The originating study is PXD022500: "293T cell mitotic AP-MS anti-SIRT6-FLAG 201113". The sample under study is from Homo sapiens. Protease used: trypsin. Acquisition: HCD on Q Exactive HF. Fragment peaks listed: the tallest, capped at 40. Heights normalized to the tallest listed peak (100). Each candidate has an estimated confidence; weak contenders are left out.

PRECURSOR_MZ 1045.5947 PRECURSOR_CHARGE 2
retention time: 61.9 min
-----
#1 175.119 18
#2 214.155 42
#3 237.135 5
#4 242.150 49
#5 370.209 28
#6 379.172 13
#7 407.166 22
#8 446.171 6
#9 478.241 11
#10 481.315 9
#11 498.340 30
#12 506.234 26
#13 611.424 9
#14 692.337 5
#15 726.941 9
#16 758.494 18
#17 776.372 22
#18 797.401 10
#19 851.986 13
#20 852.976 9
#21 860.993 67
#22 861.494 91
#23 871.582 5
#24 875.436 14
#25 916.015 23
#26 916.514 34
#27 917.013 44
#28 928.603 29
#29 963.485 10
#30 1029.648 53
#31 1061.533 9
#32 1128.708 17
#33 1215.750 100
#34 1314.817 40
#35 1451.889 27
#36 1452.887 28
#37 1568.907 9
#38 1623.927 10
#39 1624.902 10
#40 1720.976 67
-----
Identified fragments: 175.12 (y(1)); 214.16 (a(2)); 237.14 (int(HV)); 242.15 (b(2)); 370.21 (b(3)); 407.17 (int(PGDH)); 481.32 (y(4)-NH3); 498.34 (y(4)); 506.23 (int(PGDHV)); 611.42 (y(5)); 758.49 (y(6)); 776.37 (b(7)); 851.99 (y(16)-H2O 2+); 860.99 (y(16) 2+); 861.49 (y(16) 2+ isotope); 871.58 (y(7)); 875.44 (b(8)); 916.02 (y(17)-H2O 2+); 916.51 (y(17)-NH3 2+); 917.01 (y(17)-NH3 2+ isotope); 928.60 (y(8)); 1029.65 (y(9)); 1061.53 (b(10)); 1128.71 (y(10)); 1215.75 (y(11)); 1314.82 (y(12)); 1451.89 (y(13)); 1452.89 (y(13) isotope); 1623.93 (y(15)); 1720.98 (y(16))
ID: [+57.0215]-IAQPGDHVSVTGIFLPILR
Certainty: likely
Competing matches: none close
Observed mass: 2089.175 Da